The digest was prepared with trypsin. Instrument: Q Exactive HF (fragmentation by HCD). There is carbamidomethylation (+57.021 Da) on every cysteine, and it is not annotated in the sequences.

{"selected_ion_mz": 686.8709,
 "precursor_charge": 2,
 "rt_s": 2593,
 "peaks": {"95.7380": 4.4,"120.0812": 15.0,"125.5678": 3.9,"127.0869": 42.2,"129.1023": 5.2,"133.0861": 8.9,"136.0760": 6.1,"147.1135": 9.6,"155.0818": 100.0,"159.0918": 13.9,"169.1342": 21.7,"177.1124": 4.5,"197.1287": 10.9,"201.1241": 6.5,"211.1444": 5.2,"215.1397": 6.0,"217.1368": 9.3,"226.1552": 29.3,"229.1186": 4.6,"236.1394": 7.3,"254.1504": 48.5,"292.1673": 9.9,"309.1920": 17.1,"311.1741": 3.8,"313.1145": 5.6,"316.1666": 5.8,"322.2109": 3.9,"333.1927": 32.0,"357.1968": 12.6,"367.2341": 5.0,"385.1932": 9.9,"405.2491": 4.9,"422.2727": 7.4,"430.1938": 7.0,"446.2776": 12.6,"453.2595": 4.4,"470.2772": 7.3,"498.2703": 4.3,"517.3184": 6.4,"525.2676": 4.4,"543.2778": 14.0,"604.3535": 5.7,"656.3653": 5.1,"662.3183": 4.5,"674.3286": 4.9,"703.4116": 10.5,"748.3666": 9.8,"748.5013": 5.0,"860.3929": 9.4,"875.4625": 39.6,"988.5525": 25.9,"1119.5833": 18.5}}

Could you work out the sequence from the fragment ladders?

Precursor neutral mass is 1371.727 Da (m/z 686.8709, charge state 2+).

Starting from water plus a proton (19.018), the y series reads from the C-terminus:
y1 147.1135: +128.0957 = K
y2 333.1927: +186.0792 = W
y3 446.2776: +113.0849 = L/I
y4 517.3184: +71.0408 = A
y5 604.3535: +87.0351 = S
y6 703.4116: +99.0581 = V
y8 875.4625: +172.0509 = a gap (could be D + G, in either order)
y9 988.5525: +113.0900 = L/I
y10 1119.5833: +131.0308 = M
Last y ion to whole peptide (MH+): 253.15 = a gap (could be P + R, in either order)

Series: b; read from: N-terminus; start: a proton (1.007):
b2 155.0818: +154.0745 = a gap (could be G + P, in either order)
b3 254.1504: +99.0686 = V
b4 385.1932: +131.0428 = M
b5 498.2703: +113.0771 = L/I

Together the steps give [154.0745 Da]VML[172.0509 Da]VSALWK, with each open stretch written as its mass. L stands for leucine or isoleucine, which have the same mass.

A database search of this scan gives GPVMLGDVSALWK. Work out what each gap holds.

- GP: calculated 154.074, observed 154.0745
- GD: calculated 172.048, observed 172.0509
The whole peptide comes to 1371.722 Da, against 1371.727 measured.

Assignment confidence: 99%
Identified fragments: y1 +K (147.1135), y2 +W (333.1927), y3 +L (446.2776), y4 +A (517.3184), y5 +S (604.3535), y6 +V (703.4116), y8 +GD (875.4625), y9 +L (988.5525), y10 +M (1119.5833), b2 +GP (155.0818), b3 +V (254.1504), b4 +M (385.1932), b5 +L (498.2703), y1-H2O (129.1023), y2-NH3 (316.1666), b3-H2O (236.1394), a2 (127.0869), a3 (226.1552), a4 (357.1968), a5 (470.2772), PV-CO internal (169.1342), PV internal (197.1287), imm(W) (159.0918)